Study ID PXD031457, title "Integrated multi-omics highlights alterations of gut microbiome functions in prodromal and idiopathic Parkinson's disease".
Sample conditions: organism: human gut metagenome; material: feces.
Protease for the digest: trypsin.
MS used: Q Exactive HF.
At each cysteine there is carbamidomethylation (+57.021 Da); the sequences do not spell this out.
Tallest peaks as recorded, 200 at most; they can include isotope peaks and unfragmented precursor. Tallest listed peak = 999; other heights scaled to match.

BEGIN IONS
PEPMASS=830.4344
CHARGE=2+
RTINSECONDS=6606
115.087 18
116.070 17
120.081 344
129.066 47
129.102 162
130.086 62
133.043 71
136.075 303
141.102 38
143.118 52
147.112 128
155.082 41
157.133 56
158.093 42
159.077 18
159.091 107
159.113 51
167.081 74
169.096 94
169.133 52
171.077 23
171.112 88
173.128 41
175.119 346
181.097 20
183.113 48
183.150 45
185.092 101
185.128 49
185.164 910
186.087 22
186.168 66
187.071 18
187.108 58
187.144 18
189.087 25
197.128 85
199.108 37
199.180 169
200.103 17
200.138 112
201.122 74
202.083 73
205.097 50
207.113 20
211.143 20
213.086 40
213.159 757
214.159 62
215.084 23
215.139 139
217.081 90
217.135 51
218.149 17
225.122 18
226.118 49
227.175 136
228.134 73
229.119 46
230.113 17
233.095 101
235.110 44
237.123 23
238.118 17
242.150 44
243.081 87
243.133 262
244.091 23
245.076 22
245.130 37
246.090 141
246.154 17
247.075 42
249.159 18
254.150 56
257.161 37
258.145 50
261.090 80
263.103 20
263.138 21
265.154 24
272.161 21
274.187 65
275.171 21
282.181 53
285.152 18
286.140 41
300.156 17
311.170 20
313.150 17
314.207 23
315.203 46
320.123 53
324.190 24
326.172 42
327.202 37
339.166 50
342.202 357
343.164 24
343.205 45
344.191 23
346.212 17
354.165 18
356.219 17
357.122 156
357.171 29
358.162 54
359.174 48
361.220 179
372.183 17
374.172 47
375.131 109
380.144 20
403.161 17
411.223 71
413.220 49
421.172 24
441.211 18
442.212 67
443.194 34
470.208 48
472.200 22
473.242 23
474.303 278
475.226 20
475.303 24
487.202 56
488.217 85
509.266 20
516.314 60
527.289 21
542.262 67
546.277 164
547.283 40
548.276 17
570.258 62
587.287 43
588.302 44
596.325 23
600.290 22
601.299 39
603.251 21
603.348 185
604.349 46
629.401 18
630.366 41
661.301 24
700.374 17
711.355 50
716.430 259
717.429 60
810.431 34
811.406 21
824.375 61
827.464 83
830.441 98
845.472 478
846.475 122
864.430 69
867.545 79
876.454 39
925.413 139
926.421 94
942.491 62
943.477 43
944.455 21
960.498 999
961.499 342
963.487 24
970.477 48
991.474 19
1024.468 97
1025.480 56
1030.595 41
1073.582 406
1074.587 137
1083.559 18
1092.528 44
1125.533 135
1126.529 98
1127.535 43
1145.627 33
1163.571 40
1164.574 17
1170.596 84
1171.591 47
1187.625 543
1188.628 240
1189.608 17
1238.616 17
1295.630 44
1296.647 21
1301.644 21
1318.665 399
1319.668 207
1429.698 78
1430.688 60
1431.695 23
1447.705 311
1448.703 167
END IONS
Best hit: VLEMNIDELELSVR 99%
Mods: none
Molecular formula: C71H122N18O25S
Calculated mass: 1658.8549 Da
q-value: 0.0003
Residues the ladder does not order: V1-L2
Interpreted peaks:
175.119: y1
274.187: y2
361.220: y3
474.303: y4
603.348: y5
716.430: y6
845.472: y7
960.498: y8
1073.582: y9
1187.625: y10
1318.665: y11
1447.705: y12
213.159: b2
342.202: b3
473.242: b4
587.287: b5
700.374: b6
158.093: y1-17
257.161: y2-17
344.191: y3-17
827.464: y7-18
942.491: y8-18
943.477: y8-17
1170.596: y10-17
1301.644: y11-17
1429.698: y12-18
324.190: b3-18
570.258: b5-17
185.164: a2
314.207: a3
159.113: internal SV-28
169.096: internal SV-18
173.128: internal LS-28
183.113: internal LS-18
187.108: internal SV
200.138: internal NI-28
201.122: internal LS
215.139: internal LE-28
225.122: internal LE-18
228.134: internal NI
229.119: internal ID
233.095: internal EM-28
243.081: internal EM-18
243.133: internal LE
245.076: internal DE
246.090: internal MN
261.090: internal EM
356.219: internal LEL
357.122: internal EMN-18
358.162: internal IDE
359.174: internal MNI
374.172: internal LEM
375.131: internal EMN
472.200: internal NIDE
487.202: internal DELE
488.217: internal LEMN
186.168: a2 isotope
343.205: b3 isotope
475.303: y4 isotope
604.349: y5 isotope
717.429: y6 isotope
846.475: y7 isotope
961.499: y8 isotope
1074.587: y9 isotope
1171.591: y10-17 isotope
1188.628: y10 isotope
1319.668: y11 isotope
1448.703: y12 isotope
Another precursor seems to contribute: TDFGLTVTYDWNAR, 2+, precursor 829.89. Ions: b2 217.081, y2 246.154, b4 421.172, y4 546.277, y5 661.301, y7 925.413, y9 1125.533, y10 1238.616, y11 1295.630